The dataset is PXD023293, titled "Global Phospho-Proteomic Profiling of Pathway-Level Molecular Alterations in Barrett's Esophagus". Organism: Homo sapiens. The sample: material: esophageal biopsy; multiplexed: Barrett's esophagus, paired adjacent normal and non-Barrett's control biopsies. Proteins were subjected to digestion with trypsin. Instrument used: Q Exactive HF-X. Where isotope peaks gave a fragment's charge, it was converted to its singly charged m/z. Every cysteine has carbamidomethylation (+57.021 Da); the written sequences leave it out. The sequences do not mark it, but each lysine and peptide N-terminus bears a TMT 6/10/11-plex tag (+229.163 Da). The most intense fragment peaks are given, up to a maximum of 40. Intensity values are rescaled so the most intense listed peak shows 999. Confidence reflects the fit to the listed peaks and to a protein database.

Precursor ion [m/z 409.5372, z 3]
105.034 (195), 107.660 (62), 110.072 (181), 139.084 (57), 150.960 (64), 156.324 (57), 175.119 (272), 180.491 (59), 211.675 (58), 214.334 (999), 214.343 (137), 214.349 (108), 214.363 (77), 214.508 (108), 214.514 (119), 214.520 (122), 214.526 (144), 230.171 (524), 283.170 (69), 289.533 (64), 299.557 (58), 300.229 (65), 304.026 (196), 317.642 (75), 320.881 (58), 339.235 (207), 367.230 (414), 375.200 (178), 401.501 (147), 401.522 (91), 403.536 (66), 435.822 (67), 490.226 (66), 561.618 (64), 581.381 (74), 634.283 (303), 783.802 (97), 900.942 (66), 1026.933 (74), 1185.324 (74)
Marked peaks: 110.072 is Imm-H | 175.119 is y1+ | 230.171 is cleaved tag | 317.642 is y6++ | 339.235 is a1+ | 367.230 is b1+ | 375.200 is y3+ | 403.536 is prec-H2O+++ | 490.226 is y4+ | 634.283 is y6+
Matches:
#1 HPEGSDAER: firm, 98%
Modifications: only the fixed ones; Molecular formula: C47[13C]4H80N15[15N]O19; Theoretical neutral mass: 1225.5890 Da; Matched intensity: 39%; Backbone bonds with an ion: 5 of 8; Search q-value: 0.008; Order not shown by the fragments: P2-E3, G4-S5, A7-E8